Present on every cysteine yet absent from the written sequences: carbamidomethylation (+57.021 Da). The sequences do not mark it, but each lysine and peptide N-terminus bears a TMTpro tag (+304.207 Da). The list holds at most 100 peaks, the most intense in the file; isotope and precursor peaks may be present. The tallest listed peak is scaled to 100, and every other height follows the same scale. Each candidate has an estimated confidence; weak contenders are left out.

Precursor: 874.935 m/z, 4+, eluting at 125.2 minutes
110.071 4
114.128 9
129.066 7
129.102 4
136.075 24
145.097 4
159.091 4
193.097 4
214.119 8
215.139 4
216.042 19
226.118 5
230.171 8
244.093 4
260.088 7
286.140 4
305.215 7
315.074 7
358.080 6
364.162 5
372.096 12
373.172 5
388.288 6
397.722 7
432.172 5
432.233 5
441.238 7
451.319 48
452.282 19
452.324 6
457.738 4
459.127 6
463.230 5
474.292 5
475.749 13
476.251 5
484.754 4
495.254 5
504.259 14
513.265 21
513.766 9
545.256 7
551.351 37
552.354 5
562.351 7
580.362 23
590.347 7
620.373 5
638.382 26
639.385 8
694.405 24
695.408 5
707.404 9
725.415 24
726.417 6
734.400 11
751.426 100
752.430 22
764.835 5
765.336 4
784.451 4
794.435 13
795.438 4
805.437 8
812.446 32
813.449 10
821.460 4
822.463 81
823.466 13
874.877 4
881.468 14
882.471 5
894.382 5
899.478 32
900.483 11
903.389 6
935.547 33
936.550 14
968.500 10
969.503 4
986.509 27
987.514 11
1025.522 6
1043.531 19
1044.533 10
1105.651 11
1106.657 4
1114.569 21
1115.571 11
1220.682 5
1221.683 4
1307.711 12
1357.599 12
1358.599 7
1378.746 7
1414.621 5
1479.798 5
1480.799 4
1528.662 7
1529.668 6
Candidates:
- FVSSSSSGAY[Phospho]GGGYGGVLTASDGLLAGNEK (0.99)
PTMs: phosphorylation on Y10
Elemental formula: C137[13C]14H237N34[15N]4O54P
Cleavages seen: 23 of 29
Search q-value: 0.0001
Species: Homo sapiens
Order not shown by the fragments: Y14-L18, G23-L24
Annotation:
mz,ion
451.319,y1
580.362,y2
694.405,y3
751.426,y4
822.463,y5
935.547,y6
1105.651,y8
1220.682,y9
1307.711,y10
1378.746,y11
1479.798,y12
452.282,b1
551.351,b2
638.382,b3
725.415,b4
812.446,b5
899.478,b6
986.509,b7
1043.531,b8
1114.569,b9
1357.599,b10
1414.621,b11
1528.662,b13
562.351,y2-H2O
734.400,y4-NH3
805.437,y5-NH3
620.373,b3-H2O
707.404,b4-H2O
794.435,b5-H2O
881.468,b6-H2O
968.500,b7-H2O
1025.522,b8-H2O
784.451,a5
129.066,int. GA
214.119,int. GGV
215.139,int. LT
244.093,int. NE
260.088,int. SDG
286.140,int. DGL
315.074,int. AY[Phospho]
358.080,int. Y[Phospho]GG
372.096,int. GAY[Phospho]
373.172,int. SDGL
459.127,int. SGAY[Phospho]
136.075,imm. Y
216.042,imm. Y(ph)
305.215,intact tag
452.324,y1 isotope
552.354,b2 isotope
639.385,b3 isotope
695.408,y3 isotope
726.417,b4 isotope
752.430,y4 isotope
795.438,b5-H2O isotope
813.449,b5 isotope
823.466,y5 isotope
882.471,b6-H2O isotope
900.483,b6 isotope
936.550,y6 isotope
969.503,b7-H2O isotope
987.514,b7 isotope
1044.533,b8 isotope
1106.657,y8 isotope
1115.571,b9 isotope
1221.683,y9 isotope
1358.599,b10 isotope
1480.799,y12 isotope
1529.668,b13 isotope

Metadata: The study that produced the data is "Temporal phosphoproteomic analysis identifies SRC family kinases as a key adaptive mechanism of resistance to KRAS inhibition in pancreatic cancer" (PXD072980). Sample source (organism): Homo sapiens. Recorded for this sample: strain: Panc 04.03; material: pancreatic cancer cells. Peptides were generated by digestion with trypsin. The instrument was Orbitrap Exploris 480, and the fragmentation method was HCD.